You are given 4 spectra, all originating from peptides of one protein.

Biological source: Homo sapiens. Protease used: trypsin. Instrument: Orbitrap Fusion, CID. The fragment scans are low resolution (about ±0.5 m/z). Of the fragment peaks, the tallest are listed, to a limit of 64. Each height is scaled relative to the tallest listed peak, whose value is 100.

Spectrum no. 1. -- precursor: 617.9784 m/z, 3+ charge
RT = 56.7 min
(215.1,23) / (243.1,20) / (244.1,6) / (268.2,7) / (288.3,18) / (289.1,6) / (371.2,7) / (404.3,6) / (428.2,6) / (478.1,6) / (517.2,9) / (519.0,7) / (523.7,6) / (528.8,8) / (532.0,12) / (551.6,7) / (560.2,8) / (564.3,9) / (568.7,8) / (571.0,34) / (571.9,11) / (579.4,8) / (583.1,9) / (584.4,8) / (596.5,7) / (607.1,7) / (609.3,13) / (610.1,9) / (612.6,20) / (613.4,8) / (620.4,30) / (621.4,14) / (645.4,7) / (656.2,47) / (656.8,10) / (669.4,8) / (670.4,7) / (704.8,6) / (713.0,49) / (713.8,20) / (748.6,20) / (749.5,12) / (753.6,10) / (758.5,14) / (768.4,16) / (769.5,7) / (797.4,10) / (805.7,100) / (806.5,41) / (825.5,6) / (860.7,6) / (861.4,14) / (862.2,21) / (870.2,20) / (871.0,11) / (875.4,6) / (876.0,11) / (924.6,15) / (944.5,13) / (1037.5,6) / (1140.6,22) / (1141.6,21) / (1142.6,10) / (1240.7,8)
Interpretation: LENANAVSEGVVHEDLR (near certain, 99%)
Matched peaks:
  215.1 a2
  243.1 b2
  288.3 y2
  428.2 b4
  571.0 y10²⁺
  620.4 y11²⁺
  656.2 y12²⁺
  669.4 y5
  713.0 y13²⁺
  748.6 y14²⁺
  768.4 y6
  769.5 y6+i
  805.7 y15²⁺
  861.4 y16-NH3²⁺ or y16-H2O²⁺
  870.2 y16²⁺
  924.6 y8
  1140.6 y10

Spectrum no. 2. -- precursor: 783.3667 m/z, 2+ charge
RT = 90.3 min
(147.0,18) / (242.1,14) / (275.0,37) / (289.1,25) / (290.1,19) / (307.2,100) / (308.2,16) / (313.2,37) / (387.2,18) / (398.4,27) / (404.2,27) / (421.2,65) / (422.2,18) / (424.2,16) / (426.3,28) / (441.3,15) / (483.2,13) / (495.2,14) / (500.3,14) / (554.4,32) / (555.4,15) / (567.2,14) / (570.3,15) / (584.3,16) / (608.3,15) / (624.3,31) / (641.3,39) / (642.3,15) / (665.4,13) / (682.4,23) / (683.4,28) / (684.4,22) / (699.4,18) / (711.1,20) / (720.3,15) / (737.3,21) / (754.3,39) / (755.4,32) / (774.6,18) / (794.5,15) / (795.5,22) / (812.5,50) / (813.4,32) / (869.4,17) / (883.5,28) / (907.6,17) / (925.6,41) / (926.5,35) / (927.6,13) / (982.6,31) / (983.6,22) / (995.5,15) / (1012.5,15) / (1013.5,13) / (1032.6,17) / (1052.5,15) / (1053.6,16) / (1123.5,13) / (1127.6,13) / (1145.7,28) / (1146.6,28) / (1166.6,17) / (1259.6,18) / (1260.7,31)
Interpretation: IGAAIQEELGYNC[Carbamidomethyl]Q (near certain, 99%)
Matched peaks:
  147.0 y1
  242.1 b3
  289.1 y2-H2O
  307.2 y2
  313.2 b4
  398.4 a5
  404.2 y3-NH3
  421.2 y3
  422.2 y3+i
  426.3 b5
  554.4 b6
  555.4 b6+i
  584.3 y4
  624.3 y5-NH3
  641.3 y5
  642.3 y5+i
  665.4 b7-H2O
  683.4 b7
  737.3 y6-NH3
  754.3 y6
  774.6 p-H2O²⁺
  794.5 b8-H2O
  795.5 b8-NH3
  812.5 b8
  813.4 b8+i
  883.5 y7
  907.6 b9-H2O
  925.6 b9
  982.6 b10
  983.6 b10+i
  1012.5 y8
  1123.5 y9-NH3
  1127.6 b11-H2O
  1145.7 b11
  1259.6 b12

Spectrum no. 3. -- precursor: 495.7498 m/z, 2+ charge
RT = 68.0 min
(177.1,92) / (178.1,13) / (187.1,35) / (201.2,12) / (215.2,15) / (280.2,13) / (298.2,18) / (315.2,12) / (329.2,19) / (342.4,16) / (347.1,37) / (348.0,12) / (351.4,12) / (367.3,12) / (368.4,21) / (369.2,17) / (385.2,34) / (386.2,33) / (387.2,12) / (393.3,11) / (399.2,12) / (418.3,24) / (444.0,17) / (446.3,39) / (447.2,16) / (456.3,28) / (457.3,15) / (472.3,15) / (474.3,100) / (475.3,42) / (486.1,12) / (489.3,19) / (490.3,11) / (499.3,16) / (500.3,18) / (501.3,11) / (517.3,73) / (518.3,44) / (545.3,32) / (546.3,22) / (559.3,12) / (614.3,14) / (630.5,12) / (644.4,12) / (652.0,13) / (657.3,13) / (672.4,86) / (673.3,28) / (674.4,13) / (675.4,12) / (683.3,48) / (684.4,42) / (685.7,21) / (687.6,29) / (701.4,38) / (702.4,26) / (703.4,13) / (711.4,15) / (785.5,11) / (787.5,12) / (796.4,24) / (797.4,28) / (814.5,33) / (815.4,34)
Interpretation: MSQVAPSLSA (near certain, 99%)
Matched peaks:
  177.1 y2
  201.2 b2-H2O
  329.2 b3-H2O
  347.1 b3
  418.3 a4
  446.3 b4
  447.2 b4+i
  456.3 y5-H2O
  474.3 y5
  475.3 y5+i
  499.3 b5-H2O
  500.3 b5-NH3
  517.3 b5
  545.3 y6
  614.3 b6
  644.4 y7
  683.3 b7-H2O
  701.4 b7
  796.4 b8-H2O
  797.4 b8-NH3
  814.5 b8

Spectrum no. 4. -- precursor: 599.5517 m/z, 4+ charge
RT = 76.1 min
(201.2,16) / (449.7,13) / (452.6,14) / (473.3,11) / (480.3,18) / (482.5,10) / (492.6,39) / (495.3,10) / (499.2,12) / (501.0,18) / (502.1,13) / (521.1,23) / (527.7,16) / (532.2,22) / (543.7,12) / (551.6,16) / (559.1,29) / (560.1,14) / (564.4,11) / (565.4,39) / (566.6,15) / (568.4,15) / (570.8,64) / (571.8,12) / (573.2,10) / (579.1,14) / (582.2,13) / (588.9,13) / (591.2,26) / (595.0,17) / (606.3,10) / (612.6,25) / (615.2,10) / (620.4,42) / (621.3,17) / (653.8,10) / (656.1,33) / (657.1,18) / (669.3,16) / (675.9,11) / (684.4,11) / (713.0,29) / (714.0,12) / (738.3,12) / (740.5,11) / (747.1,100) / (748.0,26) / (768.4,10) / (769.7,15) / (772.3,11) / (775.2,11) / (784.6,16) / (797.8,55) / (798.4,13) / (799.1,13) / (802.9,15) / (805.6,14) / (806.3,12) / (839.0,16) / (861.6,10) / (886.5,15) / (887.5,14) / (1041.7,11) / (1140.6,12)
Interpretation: ASSQVALENANAVSEGVVHEDLR (near certain, 99%)
Matched peaks:
  473.3 b5
  532.2 y4
  570.8 y10²⁺
  579.1 b12²⁺
  620.4 y11²⁺
  656.1 y12²⁺
  669.3 y5
  713.0 y13²⁺
  768.4 y6
  805.6 y15²⁺ or b17-H2O²⁺
  1140.6 y10

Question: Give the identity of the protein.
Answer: Nucleolar protein 56 (NOP56, O00567).

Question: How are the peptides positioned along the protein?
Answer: ASSQVALENANAVSEGVVHEDLR (55-77), LENANAVSEGVVHEDLR (61-77), IGAAIQEELGYNCQ (100-113), MSQVAPSLSA (289-298).

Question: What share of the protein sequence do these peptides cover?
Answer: Sequence coverage: 47/594 residues, 8%.